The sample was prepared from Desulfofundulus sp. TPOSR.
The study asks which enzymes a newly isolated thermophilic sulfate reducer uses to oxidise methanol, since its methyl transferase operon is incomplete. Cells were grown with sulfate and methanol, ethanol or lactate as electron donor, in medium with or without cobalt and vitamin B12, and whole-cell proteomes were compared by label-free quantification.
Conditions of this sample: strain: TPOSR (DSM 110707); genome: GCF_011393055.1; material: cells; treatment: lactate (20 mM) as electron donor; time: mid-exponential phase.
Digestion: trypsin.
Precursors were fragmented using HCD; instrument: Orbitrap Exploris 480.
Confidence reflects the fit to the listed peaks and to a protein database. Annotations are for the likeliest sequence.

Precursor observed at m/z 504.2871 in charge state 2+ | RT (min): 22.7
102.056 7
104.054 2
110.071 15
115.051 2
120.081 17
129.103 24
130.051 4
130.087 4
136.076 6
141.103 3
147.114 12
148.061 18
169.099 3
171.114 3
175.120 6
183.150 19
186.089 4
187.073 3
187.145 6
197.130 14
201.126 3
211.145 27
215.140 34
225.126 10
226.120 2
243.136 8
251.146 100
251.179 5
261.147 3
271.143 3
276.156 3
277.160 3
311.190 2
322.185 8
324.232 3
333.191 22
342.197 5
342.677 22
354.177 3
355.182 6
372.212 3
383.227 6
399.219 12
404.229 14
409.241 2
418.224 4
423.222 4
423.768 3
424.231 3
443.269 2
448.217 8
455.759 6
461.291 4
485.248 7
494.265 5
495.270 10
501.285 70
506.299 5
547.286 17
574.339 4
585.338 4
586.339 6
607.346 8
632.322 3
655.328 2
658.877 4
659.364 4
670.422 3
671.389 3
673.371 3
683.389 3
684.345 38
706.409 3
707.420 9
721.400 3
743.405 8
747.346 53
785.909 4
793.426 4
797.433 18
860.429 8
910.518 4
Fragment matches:
y1: 175.120
y3: 333.191
y4: 448.217
y5: 547.286
y6: 684.345
y6++: 342.677
y7: 797.433
y7++: 399.219
y8: 910.518
y8++: 455.759
b2: 211.145
b3: 324.232
b4: 461.291
a2: 183.150
H immonium: 110.071
Putative IDs:
1. PLIHVDASR, 99%
Modifications: none; Elemental formula: C44H74N14O13; Precursor error: +3.6 ppm; Matched intensity: 27%; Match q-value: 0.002; Source protein: GMP synthase [glutamine-hydrolyzing] (guaA, A0A1M6IVY8); Neutral mass: 1006.560 Da; Cleavage: one end was not made by the enzyme; Residues whose order the peaks leave open: A7-S8